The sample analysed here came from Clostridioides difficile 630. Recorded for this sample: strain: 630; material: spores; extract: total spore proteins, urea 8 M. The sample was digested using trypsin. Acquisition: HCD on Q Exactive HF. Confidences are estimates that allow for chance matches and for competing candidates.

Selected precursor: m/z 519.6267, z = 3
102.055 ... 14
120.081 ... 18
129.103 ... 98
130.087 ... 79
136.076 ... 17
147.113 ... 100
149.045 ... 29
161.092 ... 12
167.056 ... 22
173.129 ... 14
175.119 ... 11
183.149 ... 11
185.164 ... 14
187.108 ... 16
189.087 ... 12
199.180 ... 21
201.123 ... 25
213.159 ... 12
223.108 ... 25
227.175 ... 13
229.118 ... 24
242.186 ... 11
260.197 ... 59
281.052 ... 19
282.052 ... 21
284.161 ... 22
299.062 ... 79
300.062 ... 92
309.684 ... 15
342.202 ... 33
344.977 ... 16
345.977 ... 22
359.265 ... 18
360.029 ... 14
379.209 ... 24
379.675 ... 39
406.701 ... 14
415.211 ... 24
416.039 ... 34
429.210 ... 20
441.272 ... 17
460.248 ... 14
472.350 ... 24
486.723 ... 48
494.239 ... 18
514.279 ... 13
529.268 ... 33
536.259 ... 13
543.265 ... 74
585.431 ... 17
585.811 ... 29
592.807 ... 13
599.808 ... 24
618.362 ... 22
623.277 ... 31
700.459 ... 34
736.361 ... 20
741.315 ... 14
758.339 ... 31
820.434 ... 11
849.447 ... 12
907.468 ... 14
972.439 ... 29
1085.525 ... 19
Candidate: NDRKEDVDILVLK
Conf.: 99%
Other possibilities: none
Chemical formula: C67H117N19O23
Precursor mass error: +0.8 ppm
Matched intensity: 47%
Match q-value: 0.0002
From protein: Transcriptional regulator, TPR family (CD630_36680, Q181S0)
Fragment assignments:
102.055 ... 14 [E immonium]
120.081 ... 18 [unknown]
129.103 ... 98 [y1-H2O]
130.087 ... 79 [y1-NH3]
136.076 ... 17 [unknown]
147.113 ... 100 [y1]
149.045 ... 29 [unknown]
161.092 ... 12 [unknown]
167.056 ... 22 [unknown]
173.129 ... 14 [unknown]
175.119 ... 11 [unknown]
183.149 ... 11 [unknown]
185.164 ... 14 [unknown]
187.108 ... 16 [unknown]
189.087 ... 12 [unknown]
199.180 ... 21 [unknown]
201.123 ... 25 [unknown]
213.159 ... 12 [unknown]
223.108 ... 25 [unknown]
227.175 ... 13 [unknown]
229.118 ... 24 [unknown]
242.186 ... 11 [y2-H2O]
260.197 ... 59 [y2]
281.052 ... 19 [unknown]
282.052 ... 21 [unknown]
284.161 ... 22 [unknown]
299.062 ... 79 [unknown]
300.062 ... 92 [unknown]
309.684 ... 15 [unknown]
342.202 ... 33 [int. DIL]
344.977 ... 16 [unknown]
345.977 ... 22 [unknown]
359.265 ... 18 [y3]
360.029 ... 14 [unknown]
379.209 ... 24 [unknown]
379.675 ... 39 [b6^2]
406.701 ... 14 [unknown]
415.211 ... 24 [unknown]
416.039 ... 34 [unknown]
429.210 ... 20 [b7^2]
441.272 ... 17 [int. VDIL]
460.248 ... 14 [unknown]
472.350 ... 24 [y4]
486.723 ... 48 [b8^2]
494.239 ... 18 [unknown]
514.279 ... 13 [b4]
529.268 ... 33 [unknown]
536.259 ... 13 [unknown]
543.265 ... 74 [b9^2]
585.431 ... 17 [y5]
585.811 ... 29 [unknown]
592.807 ... 13 [unknown]
599.808 ... 24 [b10^2]
618.362 ... 22 [unknown]
623.277 ... 31 [unknown]
700.459 ... 34 [y6]
736.361 ... 20 [unknown]
741.315 ... 14 [b6-NH3]
758.339 ... 31 [b6]
820.434 ... 11 [unknown]
849.447 ... 12 [unknown]
907.468 ... 14 [unknown]
972.439 ... 29 [b8]
1085.525 ... 19 [b9]